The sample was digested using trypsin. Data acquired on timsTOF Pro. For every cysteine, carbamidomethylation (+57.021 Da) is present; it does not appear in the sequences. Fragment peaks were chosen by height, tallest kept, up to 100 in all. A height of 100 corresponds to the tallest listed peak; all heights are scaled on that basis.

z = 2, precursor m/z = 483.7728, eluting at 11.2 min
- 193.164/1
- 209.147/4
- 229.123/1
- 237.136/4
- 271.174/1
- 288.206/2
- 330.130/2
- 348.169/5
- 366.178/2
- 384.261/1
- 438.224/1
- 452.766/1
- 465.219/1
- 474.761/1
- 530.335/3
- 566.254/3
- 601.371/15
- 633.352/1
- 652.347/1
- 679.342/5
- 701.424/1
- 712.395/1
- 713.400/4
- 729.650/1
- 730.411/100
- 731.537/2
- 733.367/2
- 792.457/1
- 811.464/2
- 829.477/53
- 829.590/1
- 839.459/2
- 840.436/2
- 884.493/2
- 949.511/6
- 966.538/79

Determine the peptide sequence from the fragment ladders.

Precursor neutral mass is 965.531 Da (m/z 483.7728, charge state 2+).

y series | from C-terminus | start H2O + H+ (19.018):
y2 288.206: +269.188 = a gap that could be L/I + R
y4 530.335: +242.129 = a gap that could be E + L/I, or K + N
y5 601.371: +71.036 = A
y6 730.411: +129.040 = E
y7 829.477: +99.066 = V
The gap from the last y ion to the whole peptide (MH+) is 137.06, which corresponds to H

b ions in order from the N-terminus, measured from a proton (1.007):
b2 237.136: +236.129 = a gap that could be H + V
b3 366.178: +129.042 = E
b5 566.254: +200.076 = a gap that could be A + E
b6 679.342: +113.088 = L/I
Subtract the last b ion from the whole peptide (MH+, less water): 269.19 = a gap that could be L/I + R

b 566.254 plus y 530.335 differs from the neutral mass plus two protons by 129.04 = E

Together the steps give HVEAEL<gap 269.188>, with each open stretch written as its mass. L is written for L/I.

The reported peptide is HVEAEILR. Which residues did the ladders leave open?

269.188: LR, 269.185 by calculation
Calculated mass 965.529 Da; observed 965.531 Da.

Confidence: very high, 99%
Peak annotations:
237.136 b2
271.174 y2-NH3
288.206 y2
330.130 EAE internal
348.169 b3-H2O
366.178 b3
384.261 y3-NH3
474.761 p-H2O^2
530.335 y4
566.254 b5
601.371 y5
679.342 b6
712.395 y6-H2O
730.411 y6
811.464 y7-H2O
829.477 y7
966.538 p